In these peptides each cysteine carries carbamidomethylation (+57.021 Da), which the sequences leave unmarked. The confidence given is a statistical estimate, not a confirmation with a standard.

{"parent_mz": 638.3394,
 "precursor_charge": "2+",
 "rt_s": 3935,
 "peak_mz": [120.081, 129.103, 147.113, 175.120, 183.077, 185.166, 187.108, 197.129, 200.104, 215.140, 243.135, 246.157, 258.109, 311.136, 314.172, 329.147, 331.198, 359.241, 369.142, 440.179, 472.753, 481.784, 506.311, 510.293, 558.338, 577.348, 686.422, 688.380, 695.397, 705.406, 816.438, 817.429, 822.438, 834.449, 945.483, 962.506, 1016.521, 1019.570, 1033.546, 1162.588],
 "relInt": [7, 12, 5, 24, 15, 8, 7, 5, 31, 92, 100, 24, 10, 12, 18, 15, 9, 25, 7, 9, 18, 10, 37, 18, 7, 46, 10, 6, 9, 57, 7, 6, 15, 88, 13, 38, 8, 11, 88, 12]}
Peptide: LEAQEQAFLAR
Certainty: 99%
Mods: none; Molecular formula: C56H90N16O18; Calculated monoisotopic mass: 1274.6619 Da; Precursor mass error: +1.8 ppm; Intensity explained: 83%; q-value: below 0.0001; Taxon: Homo sapiens
Peak identities:
  243.135 b2
  215.140 a2
  1033.546 y9
  834.449 y7
  705.406 y6
  577.348 y5
  962.506 y8
  506.311 y4
  200.104 internal-AQ
  359.241 y3
  246.157 y2
  175.120 y1
  314.172 b3
  472.753 y8-H2O 2+
  329.147 internal-EAQ
  945.483 y8-NH3
  1162.588 y10
  311.136 internal-EAQ-H2O
  258.109 internal-QE
  1016.521 y9-NH3
  816.438 y7-H2O
  120.081 imm(F)
  817.429 y7-NH3
  688.380 y6-NH3

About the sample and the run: Source organism: Homo sapiens. The sample: strain: A375 melanoma cell line; material: cells; extract: streptavidin enrichment of biotinylated proteins. Enzyme used for proteolysis: trypsin. Data were collected with HCD fragmentation on Q Exactive.